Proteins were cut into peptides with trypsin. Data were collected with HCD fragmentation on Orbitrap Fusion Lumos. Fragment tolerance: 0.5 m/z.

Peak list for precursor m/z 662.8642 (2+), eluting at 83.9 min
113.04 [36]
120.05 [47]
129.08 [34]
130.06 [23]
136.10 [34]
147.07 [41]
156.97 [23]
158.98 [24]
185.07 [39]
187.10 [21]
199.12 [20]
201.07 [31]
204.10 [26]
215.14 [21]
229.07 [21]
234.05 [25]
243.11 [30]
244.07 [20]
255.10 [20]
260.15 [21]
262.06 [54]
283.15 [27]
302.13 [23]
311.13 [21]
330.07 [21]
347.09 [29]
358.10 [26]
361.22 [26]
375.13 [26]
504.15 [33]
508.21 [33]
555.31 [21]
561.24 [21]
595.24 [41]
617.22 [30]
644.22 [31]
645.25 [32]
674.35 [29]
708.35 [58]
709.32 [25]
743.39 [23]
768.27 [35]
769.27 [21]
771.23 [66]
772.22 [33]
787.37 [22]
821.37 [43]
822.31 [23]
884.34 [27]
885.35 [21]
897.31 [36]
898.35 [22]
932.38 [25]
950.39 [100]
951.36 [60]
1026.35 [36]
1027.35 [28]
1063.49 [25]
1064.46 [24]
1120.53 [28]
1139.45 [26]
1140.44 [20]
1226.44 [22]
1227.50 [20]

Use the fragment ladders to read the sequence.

A precursor at m/z 662.8642 with charge 2+ means a neutral mass of 1323.714 Da.

We read the y series from the C-terminus, starting from water plus a proton (19.018):
y1 147.07: +128.05 = K/Q
y2 260.15: +113.08 = L/I
y3 361.22: +101.07 = T
y4 508.21: +146.99 = F
y5 595.24: +87.03 = S
y6 708.35: +113.11 = L/I
y7 821.37: +113.02 = L/I
y8 950.39: +129.02 = E
y9 1063.49: +113.10 = L/I
y10 1120.53: +57.04 = G
Delta mass, final y ion to intact peptide (MH+): 204.19 = possibly F + G, or G + M(+15.99)

The b-ion series, read from the N-terminus, with a start of 1.007 (one proton):
b2 262.06: +261.05 = possibly C(+57.02) + T, or F + N, or M(+15.99) + N
b3 375.13: +113.07 = L/I
b4 504.15: +129.02 = E
b5 617.22: +113.07 = L/I

What the steps support is (204.19 Da)GLELLSFTL(K/Q); they leave the rest open. I and L are not distinguished.

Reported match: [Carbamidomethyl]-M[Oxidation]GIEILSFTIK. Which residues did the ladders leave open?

Gap 204.19 -> [Carbamidomethyl]-M[Oxidation] (204.057)
Calculated mass 1323.711 Da; observed 1323.714 Da.

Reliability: fairly high
Assignments: 147.07 [y(1)], 260.15 [y(2)], 361.22 [y(3)], 508.21 [y(4)], 595.24 [y(5)], 708.35 [y(6)], 821.37 [y(7)], 950.39 [y(8)], 1063.49 [y(9)], 1120.53 [y(10)], 561.24 [y(10)^2], 262.06 [b(2)], 375.13 [b(3)], 504.15 [b(4)], 617.22 [b(5)], 129.08 [y(1)-H2O], 243.11 [y(2)-NH3], 358.10 [b(3)-NH3], 234.05 [a(2)], 347.09 [a(3)], 120.05 [imm F], 709.32 [y(6) 13C], 822.31 [y(7) 13C], 951.36 [y(8) 13C]